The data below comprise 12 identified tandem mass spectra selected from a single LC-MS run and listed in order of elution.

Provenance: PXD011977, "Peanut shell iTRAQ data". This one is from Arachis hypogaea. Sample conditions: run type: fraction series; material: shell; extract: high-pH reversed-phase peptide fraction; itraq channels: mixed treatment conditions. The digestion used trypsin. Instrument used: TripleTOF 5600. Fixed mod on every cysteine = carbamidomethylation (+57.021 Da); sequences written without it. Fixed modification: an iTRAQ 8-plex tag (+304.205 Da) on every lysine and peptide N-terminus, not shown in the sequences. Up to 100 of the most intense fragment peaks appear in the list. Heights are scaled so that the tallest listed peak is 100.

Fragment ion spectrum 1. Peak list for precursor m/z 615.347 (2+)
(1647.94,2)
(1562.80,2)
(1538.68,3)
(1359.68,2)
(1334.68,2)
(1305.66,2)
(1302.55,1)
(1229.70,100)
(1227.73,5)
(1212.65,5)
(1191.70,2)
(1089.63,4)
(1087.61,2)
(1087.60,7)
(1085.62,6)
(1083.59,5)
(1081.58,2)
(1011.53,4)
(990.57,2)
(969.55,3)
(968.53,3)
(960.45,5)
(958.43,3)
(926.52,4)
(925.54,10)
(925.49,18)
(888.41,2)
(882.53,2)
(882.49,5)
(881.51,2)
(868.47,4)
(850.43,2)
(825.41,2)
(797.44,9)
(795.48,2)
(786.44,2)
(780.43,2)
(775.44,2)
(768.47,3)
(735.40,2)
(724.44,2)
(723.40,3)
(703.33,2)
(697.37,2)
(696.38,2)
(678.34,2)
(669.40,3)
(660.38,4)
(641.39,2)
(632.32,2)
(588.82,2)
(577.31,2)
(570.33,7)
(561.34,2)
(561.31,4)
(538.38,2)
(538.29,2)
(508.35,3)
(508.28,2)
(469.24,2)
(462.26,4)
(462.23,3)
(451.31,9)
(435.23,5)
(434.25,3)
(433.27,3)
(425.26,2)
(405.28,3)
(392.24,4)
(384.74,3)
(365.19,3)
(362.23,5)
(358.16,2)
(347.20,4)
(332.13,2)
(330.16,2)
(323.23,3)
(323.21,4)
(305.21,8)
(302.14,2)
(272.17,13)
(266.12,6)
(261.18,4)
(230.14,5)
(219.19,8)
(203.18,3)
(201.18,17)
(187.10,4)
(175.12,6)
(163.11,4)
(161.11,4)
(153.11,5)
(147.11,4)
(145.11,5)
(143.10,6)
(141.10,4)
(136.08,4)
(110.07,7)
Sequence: GAHVVMGVR
Chance of being right: 90%
Could also be: none
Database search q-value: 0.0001
Annotation:
110.07  immonium H
175.12  y1
362.23  b1
384.74  b5²⁺
405.28  a2
433.27  b2
561.31  y5
570.33  b3
660.38  y6
669.40  b4
768.47  b5
780.43  y7-NH3
797.44  y7
868.47  y8
881.51  b6-H2O
1229.70  precursor

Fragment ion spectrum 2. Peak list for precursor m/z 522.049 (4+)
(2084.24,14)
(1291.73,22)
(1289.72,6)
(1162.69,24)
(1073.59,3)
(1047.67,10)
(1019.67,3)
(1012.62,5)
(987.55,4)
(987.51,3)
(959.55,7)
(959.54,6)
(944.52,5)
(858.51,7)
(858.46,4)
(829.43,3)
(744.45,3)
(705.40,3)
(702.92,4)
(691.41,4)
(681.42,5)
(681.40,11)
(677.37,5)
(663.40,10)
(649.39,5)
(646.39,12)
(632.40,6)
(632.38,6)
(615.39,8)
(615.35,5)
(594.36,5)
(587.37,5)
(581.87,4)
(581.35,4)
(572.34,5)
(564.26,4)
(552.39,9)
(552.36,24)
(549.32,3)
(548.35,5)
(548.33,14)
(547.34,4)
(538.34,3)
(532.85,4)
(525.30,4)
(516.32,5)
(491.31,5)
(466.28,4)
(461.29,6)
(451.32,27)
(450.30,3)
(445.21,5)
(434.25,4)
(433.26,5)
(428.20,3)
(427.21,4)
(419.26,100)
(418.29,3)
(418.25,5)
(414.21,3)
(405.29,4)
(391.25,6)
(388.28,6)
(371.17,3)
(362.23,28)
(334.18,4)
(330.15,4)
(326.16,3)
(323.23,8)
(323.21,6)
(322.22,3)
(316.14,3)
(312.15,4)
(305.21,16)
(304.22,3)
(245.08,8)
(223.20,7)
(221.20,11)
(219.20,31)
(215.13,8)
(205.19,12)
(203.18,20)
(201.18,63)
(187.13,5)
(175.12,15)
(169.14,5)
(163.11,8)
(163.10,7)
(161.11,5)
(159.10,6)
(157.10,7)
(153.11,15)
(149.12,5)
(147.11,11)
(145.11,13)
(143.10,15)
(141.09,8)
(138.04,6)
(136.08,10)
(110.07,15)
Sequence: GGPVKDELETK
Chance of being right: 99%
Could also be: none
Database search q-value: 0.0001
Annotation:
362.23  b1
391.25  a2
419.26  b2
451.32  y1
516.32  b3
552.36  y2
646.39  b7²⁺
663.40  y3-H2O
681.40  y3
702.92  b8²⁺
1047.67  b5
1162.69  b6
1291.73  b7

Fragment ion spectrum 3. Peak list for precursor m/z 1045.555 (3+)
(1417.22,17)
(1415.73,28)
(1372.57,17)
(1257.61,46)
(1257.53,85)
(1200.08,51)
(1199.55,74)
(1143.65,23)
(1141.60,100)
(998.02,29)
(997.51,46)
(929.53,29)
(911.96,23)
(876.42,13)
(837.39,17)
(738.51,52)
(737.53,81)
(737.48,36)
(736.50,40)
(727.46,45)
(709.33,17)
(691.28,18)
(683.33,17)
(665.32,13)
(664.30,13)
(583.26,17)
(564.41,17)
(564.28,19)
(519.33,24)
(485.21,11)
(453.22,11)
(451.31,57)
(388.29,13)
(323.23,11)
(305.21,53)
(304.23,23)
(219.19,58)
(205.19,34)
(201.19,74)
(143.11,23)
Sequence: KPGEYEPSERPDPDSDYIK
Chance of being right: 90%
Could also be: none
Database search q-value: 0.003
Annotation:
451.31  y1
564.41  y2
727.46  y3
911.96  y13²⁺
929.53  y5
997.51  b12²⁺
1141.60  y7
1199.55  y18²⁺

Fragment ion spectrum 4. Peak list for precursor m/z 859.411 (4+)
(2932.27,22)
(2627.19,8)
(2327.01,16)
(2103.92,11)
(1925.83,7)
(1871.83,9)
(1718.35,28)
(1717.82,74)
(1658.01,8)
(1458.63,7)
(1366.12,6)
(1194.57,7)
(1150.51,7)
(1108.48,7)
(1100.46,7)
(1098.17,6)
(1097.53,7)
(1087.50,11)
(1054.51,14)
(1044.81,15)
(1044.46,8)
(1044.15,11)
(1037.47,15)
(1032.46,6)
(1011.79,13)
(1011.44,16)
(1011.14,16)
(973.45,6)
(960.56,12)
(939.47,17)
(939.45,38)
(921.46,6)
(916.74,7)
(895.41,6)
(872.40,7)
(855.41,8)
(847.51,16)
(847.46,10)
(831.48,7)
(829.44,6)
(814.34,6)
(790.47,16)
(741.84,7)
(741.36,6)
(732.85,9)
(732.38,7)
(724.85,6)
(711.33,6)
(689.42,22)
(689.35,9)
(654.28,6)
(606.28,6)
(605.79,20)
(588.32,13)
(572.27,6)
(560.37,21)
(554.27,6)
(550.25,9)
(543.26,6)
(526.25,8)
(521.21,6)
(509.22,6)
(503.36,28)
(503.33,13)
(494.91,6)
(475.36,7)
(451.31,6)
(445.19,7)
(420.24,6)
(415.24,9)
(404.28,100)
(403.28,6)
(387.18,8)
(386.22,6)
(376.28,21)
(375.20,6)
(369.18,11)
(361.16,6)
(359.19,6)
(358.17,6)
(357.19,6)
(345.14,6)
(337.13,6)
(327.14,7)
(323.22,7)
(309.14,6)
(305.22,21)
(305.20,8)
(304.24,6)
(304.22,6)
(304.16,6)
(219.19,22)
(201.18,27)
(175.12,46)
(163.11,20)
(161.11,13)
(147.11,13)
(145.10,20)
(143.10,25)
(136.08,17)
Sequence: VVGETGLNQENTEYDRDRDSYTNVAER
Chance of being right: 99%
Could also be: none
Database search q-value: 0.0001
Annotation:
136.08  immonium Y
175.12  y1
304.16  y2
345.14  internal ENT
357.19  y3-H2O
358.17  y3-NH3
375.20  y3
376.28  a1
404.28  b1
475.36  a2
503.36  b2
543.26  internal DRDR
560.37  b3
588.32  y5
605.79  y10²⁺
689.35  y6
689.42  b4
732.85  y12-NH3²⁺
741.36  y12²⁺
790.47  b5
921.46  y8-H2O
939.45  y8
960.56  b7
1011.14  y26³⁺
1037.47  y9-NH3
1087.50  b26³⁺
1108.48  y18-NH3²⁺
1717.82  precursor²⁺
1871.83  y15-NH3
2103.92  y17
2627.19  y22-H2O
2932.27  y25

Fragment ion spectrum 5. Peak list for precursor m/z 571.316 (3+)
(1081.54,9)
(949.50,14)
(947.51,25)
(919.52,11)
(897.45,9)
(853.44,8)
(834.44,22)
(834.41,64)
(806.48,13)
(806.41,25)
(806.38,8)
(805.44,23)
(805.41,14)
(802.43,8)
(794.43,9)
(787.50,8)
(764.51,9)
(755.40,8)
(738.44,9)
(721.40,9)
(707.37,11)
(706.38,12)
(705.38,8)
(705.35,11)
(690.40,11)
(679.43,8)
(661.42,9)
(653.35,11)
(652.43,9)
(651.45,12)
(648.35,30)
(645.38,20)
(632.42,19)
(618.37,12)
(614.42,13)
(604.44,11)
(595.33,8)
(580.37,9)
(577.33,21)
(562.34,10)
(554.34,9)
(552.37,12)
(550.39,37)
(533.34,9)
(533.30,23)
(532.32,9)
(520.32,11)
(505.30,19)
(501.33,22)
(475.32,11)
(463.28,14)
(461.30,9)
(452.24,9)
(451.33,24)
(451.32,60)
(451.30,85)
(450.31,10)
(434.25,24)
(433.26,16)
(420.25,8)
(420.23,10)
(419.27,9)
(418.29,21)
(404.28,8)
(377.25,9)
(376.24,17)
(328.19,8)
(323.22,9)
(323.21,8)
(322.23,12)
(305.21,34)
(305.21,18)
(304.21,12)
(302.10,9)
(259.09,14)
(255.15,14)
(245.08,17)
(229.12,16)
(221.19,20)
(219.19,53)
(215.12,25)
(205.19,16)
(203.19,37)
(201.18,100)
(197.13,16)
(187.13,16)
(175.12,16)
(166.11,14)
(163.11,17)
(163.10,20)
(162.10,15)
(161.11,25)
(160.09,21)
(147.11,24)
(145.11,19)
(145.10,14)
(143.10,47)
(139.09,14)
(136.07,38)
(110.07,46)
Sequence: ASGGLDIDEVK
Chance of being right: 90%
Could also be: none
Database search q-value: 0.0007
Annotation:
305.21  whole tag
376.24  b1
451.32  y1
463.28  b2
550.39  y2
577.33  b4
661.42  y3-H2O
679.43  y3
690.40  b5
805.44  b6

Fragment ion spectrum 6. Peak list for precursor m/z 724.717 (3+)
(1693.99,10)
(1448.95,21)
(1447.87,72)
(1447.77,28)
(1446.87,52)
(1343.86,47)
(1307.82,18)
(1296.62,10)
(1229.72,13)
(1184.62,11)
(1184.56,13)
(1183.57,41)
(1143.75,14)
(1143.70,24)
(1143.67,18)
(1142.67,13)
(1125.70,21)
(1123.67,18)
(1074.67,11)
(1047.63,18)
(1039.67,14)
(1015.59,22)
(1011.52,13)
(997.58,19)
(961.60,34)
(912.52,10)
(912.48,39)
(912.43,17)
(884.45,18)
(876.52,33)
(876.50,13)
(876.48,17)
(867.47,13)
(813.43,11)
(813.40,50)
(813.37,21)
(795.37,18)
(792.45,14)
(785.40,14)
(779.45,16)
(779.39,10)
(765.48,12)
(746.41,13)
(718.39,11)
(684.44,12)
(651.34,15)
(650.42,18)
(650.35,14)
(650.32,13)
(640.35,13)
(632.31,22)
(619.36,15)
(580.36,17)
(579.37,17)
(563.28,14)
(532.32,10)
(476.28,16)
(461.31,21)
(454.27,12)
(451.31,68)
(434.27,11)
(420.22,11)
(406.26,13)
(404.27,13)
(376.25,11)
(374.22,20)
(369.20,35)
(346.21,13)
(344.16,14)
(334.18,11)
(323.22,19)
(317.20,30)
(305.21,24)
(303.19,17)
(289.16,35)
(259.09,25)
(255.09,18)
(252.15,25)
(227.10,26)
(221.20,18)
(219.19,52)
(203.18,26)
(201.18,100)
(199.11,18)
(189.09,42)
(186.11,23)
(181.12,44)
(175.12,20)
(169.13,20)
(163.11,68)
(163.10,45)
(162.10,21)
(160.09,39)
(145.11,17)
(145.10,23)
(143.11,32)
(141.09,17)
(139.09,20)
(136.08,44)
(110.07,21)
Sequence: EESYVVGDLPEAQK
Chance of being right: 99%
Could also be: none
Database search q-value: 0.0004
Annotation:
136.08  immonium Y
317.20  y3-NH3²⁺
406.26  a1
451.31  y1
579.37  y2
632.31  b3-H2O
650.42  y3
779.45  y4
795.37  b4-H2O
813.40  b4
876.50  y5
1011.52  b6
1183.57  b8

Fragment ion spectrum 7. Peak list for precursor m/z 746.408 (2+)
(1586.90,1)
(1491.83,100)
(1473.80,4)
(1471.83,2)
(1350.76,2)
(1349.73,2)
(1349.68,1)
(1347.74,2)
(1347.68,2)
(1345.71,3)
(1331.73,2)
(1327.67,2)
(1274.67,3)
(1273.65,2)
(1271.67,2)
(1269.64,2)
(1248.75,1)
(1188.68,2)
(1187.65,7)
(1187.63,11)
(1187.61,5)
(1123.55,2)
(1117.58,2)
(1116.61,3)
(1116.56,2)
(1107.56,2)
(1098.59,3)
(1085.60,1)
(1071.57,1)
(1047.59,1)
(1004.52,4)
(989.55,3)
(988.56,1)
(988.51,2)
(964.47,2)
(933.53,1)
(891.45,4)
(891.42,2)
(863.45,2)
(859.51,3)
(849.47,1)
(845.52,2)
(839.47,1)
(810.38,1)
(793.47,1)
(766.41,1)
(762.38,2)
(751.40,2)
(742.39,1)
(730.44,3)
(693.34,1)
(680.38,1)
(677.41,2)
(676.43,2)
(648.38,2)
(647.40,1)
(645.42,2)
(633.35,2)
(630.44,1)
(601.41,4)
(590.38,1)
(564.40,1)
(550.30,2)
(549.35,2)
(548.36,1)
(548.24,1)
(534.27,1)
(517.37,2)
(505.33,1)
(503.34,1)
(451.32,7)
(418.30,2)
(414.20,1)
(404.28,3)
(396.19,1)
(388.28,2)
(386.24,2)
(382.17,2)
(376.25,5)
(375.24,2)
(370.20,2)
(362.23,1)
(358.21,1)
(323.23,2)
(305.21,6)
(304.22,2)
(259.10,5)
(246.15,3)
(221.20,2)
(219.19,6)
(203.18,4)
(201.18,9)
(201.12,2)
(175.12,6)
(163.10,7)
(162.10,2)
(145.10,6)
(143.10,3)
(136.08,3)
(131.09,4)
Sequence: AQEEEILSLR
Chance of being right: 90%
Could also be: none
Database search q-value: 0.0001
Annotation:
175.12  y1
305.21  whole tag
358.21  y3-NH3
375.24  y3
376.25  b1
601.41  y5
633.35  b3
730.44  y6
762.38  b4
863.45  a5
891.45  b5
1004.52  b6
1098.59  y9-H2O
1187.61  b8-NH3
1491.83  precursor

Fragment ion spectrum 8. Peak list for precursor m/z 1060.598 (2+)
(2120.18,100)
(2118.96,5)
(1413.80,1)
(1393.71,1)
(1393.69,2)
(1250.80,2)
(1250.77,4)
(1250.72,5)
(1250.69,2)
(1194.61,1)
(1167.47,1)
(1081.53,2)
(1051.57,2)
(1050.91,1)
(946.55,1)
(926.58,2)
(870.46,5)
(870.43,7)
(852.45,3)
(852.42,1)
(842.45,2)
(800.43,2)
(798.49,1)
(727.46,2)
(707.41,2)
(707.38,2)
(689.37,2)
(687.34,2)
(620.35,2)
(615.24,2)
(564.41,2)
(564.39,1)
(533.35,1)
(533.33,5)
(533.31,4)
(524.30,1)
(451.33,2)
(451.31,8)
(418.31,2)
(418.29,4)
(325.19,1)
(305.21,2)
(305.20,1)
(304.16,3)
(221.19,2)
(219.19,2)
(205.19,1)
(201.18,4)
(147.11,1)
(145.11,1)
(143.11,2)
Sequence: LDSSYPGGLQAYIK
Chance of being right: 99%
Could also be: none
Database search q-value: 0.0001
Annotation:
305.21  whole tag
325.19  internal PGGL
418.29  b1
451.31  y1
533.33  b2
564.41  y2
620.35  b3
689.37  b4-H2O
707.38  b4
707.41  y10²⁺
727.46  y3
798.49  y4
842.45  a5
852.45  b5-H2O
870.46  b5
926.58  y5
1051.57  precursor-H2O²⁺
1081.53  b8
1194.61  b9
1250.72  y9
1393.71  b11
1413.80  y10

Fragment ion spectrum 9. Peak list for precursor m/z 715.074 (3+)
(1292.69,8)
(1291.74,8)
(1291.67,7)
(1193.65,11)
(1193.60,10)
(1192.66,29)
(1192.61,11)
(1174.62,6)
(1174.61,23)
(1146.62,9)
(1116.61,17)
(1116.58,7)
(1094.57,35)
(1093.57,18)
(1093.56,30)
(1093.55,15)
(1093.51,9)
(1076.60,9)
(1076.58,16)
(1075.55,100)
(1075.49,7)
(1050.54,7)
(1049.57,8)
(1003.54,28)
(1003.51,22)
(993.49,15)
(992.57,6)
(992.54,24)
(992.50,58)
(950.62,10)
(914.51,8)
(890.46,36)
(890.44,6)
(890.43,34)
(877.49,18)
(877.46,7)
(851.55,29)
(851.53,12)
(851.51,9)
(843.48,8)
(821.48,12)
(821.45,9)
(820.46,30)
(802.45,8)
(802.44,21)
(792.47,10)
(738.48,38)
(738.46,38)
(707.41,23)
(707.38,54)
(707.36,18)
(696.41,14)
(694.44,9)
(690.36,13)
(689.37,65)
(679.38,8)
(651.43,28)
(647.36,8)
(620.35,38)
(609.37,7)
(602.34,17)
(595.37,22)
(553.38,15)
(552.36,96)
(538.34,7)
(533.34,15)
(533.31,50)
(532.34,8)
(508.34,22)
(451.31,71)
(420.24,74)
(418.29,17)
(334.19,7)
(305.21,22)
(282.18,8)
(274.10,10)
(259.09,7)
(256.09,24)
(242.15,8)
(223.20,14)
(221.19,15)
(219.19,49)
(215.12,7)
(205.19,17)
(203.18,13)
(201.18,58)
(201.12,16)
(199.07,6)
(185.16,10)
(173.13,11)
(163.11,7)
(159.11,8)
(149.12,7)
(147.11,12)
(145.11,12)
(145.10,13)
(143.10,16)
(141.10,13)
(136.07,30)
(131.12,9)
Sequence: LDNQDLILGYVSGK
Chance of being right: 99%
Could also be: none
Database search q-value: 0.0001
Protein: Translation initiation factor IF-1, chloroplastic (Ahy_A06g030679, A0A445CX08)
Location: 103-116
Annotation:
136.07  immonium Y
418.29  b1
451.31  y1
508.34  y2
533.31  b2
595.37  y3
647.36  b3
694.44  y4
890.46  b5
914.51  y6
1003.54  b6
1116.61  b7
Probable second peptide in the scan: DLSSIGDTVVISVTK (3+, m/z 714.74): y2 552.36, y3 651.43, b4 707.38, y4 738.46, b5 820.46, b7 992.50, b8 1093.56, b9 1192.61

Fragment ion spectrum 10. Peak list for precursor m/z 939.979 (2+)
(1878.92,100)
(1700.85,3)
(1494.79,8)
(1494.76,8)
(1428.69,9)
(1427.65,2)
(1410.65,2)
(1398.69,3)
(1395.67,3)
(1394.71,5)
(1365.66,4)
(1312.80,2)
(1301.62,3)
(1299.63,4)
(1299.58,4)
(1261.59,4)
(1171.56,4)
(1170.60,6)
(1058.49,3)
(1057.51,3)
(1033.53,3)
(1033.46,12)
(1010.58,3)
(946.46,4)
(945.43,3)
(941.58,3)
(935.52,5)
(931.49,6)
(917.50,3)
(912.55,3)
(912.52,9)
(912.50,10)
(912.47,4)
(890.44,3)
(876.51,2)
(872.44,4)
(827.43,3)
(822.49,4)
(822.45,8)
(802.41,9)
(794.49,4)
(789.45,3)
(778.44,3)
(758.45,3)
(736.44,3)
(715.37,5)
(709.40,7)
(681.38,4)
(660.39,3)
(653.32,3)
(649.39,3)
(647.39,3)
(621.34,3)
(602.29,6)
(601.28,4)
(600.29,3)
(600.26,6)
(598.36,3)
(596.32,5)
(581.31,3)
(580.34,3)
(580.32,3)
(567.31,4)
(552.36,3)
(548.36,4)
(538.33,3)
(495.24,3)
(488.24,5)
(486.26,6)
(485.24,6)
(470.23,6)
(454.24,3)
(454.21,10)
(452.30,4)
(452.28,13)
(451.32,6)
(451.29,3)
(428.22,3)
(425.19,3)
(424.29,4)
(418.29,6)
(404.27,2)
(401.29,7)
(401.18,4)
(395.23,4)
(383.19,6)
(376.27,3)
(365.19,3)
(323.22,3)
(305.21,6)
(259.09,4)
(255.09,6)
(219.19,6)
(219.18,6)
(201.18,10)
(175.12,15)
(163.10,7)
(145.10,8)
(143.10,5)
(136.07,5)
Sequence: FQELLQTDDFYR
Chance of being right: 90%
Could also be: none
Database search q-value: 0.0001
Annotation:
136.07  immonium Y
175.12  y1
424.29  a1
452.28  b1
580.34  b2
681.38  a3
822.45  b4
1057.51  y8
1170.60  y9
1299.63  y10
1394.71  b9
1410.65  y11-NH3

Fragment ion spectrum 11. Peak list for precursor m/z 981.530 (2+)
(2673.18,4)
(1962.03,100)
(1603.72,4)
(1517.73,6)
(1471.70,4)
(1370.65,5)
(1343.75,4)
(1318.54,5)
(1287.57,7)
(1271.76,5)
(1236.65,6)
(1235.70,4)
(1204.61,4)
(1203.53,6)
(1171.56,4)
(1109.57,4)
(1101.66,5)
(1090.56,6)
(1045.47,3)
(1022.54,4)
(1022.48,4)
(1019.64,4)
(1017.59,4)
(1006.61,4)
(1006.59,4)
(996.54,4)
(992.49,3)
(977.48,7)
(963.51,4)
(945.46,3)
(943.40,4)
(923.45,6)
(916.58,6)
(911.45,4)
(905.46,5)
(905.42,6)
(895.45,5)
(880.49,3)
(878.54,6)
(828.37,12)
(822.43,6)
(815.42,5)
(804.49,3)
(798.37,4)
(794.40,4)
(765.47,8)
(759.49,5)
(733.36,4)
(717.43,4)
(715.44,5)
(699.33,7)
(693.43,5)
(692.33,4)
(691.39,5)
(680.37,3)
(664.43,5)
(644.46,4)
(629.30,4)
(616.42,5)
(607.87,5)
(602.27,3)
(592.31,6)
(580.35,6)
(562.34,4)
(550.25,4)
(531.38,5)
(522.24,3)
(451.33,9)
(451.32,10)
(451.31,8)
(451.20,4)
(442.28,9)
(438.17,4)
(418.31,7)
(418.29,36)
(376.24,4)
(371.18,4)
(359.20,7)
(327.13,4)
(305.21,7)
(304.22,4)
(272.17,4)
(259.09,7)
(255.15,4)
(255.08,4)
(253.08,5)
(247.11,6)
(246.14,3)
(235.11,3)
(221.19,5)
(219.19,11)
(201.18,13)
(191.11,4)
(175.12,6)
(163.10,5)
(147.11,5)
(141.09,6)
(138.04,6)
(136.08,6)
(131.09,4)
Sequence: LLLDFLDEPQDSPR
Chance of being right: 90%
Could also be: none
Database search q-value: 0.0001
Protein: PhoD-like phosphatase metallophosphatase domain-containing protein (Ahy_A07g031644, A0A445C4M0)
Location: 152-165
Annotation:
175.12  y1
255.15  y2-NH3
272.17  y2
305.21  whole tag
359.20  y3
531.38  b2
644.46  b3
699.33  y6
759.49  b4
828.37  y7
943.40  y8
1019.64  b6

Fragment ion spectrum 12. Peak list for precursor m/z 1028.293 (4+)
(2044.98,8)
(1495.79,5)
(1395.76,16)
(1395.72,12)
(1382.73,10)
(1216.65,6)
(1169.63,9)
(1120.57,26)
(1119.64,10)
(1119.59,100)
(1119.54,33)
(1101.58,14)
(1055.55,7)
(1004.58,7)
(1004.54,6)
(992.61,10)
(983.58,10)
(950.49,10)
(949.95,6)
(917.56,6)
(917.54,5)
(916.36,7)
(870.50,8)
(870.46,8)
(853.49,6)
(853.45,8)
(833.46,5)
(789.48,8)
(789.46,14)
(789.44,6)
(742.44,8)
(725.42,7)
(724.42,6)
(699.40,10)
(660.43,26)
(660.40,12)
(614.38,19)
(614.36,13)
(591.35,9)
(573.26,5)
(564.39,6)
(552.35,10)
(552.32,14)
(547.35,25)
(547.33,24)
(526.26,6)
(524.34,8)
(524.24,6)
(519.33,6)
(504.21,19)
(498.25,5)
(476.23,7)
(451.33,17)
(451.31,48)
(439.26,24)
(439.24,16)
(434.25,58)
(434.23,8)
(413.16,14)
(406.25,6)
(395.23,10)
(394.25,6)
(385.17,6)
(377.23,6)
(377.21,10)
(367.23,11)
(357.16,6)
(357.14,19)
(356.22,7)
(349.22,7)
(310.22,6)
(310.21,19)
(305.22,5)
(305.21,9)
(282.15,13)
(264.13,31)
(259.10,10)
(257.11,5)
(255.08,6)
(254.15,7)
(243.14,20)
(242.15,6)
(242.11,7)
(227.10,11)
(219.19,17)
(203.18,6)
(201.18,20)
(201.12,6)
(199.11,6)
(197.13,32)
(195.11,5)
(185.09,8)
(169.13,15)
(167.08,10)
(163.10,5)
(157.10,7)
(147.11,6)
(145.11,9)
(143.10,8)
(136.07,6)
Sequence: EILEQSDPPSIPVLELFPSGDFPEGEIQQYK
Chance of being right: 90%
Could also be: none
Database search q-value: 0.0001
Protein: Methionine aminopeptidase 2 (Ahy_B04g069006, A0A444ZBD3)
Location: 59-89
Annotation:
136.07  immonium Y
242.11  internal PSG
357.14  internal PSGD
395.23  internal PPSI
434.25  b1
439.26  internal PVLE
504.21  internal PSGDF
519.33  a2
547.35  b2
591.35  internal PPSIPV
614.38  y2
660.43  b3
725.42  y3-NH3
742.44  y3
789.46  b4
870.50  y4
917.54  b5
983.58  y5
1004.54  b6
1101.58  b7-H2O
1119.59  b7
1169.63  y7
1216.65  b8
1382.73  b10-H2O
1395.76  y9
1495.79  b11-H2O